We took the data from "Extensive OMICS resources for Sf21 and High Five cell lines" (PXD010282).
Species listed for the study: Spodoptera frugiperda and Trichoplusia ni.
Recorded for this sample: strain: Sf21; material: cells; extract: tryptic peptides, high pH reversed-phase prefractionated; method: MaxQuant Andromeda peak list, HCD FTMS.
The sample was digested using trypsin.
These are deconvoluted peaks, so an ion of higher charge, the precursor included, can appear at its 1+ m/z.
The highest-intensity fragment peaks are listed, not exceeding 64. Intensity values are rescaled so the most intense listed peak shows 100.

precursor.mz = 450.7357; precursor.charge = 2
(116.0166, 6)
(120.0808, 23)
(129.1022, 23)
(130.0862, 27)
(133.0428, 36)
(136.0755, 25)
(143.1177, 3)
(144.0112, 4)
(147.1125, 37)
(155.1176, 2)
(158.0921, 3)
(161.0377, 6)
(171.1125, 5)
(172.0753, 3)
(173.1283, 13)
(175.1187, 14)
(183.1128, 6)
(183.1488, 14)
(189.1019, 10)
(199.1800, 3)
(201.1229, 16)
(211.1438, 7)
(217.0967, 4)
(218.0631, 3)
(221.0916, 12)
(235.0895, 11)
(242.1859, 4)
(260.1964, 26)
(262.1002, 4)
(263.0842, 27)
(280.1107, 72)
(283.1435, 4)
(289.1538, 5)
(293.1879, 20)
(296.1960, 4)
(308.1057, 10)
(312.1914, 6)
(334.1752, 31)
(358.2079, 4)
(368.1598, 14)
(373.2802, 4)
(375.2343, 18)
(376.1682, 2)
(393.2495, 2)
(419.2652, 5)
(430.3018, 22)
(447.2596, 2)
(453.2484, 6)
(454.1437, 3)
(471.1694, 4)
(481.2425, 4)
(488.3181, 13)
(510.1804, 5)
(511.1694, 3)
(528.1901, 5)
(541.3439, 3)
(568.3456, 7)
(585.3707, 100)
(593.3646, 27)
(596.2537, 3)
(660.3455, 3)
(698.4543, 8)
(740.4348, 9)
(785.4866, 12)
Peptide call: C[Carbamidomethyl]FYGLIK
ID confidence: confident, 99%
Mods: carbamidomethylation on C1
Molecular formula: C43H65N9O10S
Bonds covered: 6 of 6
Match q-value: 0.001
Observed mass: 899.457 Da
Fragment assignments: 280.1107: a2; 147.1125: y1; 133.0428: a1; 334.1752: internal-YGL; 593.3646: y5; 130.0862: y1-NH3; 260.1964: y2; 136.0755: Y immonium; 120.0808: F immonium; 129.1022: y1-H2O; 430.3018: y4; 368.1598: internal-FYG; 221.0916: internal-YG; 308.1057: b2; 740.4348: y6; 510.1804: b4-H2O; 528.1901: b4; 171.1125: internal-GL; 481.2425: internal-FYGL; 373.2802: y3; 471.1694: b3; 242.1859: y2-H2O; 143.1177: internal-GL-CO; 447.2596: internal-YGLI